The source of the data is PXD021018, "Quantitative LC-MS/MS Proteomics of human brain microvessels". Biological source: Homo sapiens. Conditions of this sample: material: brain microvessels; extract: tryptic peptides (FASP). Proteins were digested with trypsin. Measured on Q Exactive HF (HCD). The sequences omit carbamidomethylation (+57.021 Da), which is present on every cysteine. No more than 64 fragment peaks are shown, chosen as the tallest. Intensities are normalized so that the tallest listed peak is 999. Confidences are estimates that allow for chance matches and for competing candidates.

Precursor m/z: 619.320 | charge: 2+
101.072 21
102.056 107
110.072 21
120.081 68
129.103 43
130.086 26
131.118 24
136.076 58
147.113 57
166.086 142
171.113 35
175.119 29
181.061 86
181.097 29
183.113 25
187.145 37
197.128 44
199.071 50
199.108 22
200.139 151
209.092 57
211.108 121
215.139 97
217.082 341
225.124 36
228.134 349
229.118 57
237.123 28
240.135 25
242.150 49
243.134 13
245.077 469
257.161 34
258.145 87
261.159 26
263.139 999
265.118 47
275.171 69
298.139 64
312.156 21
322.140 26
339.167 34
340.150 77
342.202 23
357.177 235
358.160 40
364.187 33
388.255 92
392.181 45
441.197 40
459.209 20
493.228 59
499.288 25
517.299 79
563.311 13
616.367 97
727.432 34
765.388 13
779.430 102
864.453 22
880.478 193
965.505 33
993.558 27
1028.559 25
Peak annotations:
y1 +K: 147.113
y2 +Q: 275.171
y3 +L: 388.255
y4 +E: 517.299
y5 +V: 616.367
y6 +Y: 779.430
y7 +T: 880.478
y8 +I: 993.558
b2 +DE: 245.077
b3 +I: 358.160
b4 +T: 459.209
y1-18: 129.103
y1-17: 130.086
y2-18: 257.161
y2-17: 258.145
y4-18: 499.288
b3-18: 340.150
b4-18: 441.197
a2: 217.082
int. VEL: 342.202
int. TYV: 364.187
int. YVE: 392.181
int. TYVE: 493.228
immonium Q: 101.072
immonium E: 102.056
immonium Y: 136.076
Possible sequences:
* DEITYVELQK (confidence 0.99)
Modified residues: none; Molecular formula: C55H88N12O20; Share of listed intensity explained: 42%; From protein: Heterogeneous nuclear ribonucleoprotein U (HNRNPU, Q00839); Protein's organism: Homo sapiens; Peptide ends: one end was not made by the enzyme; Residues whose order the peaks leave open: D1-E2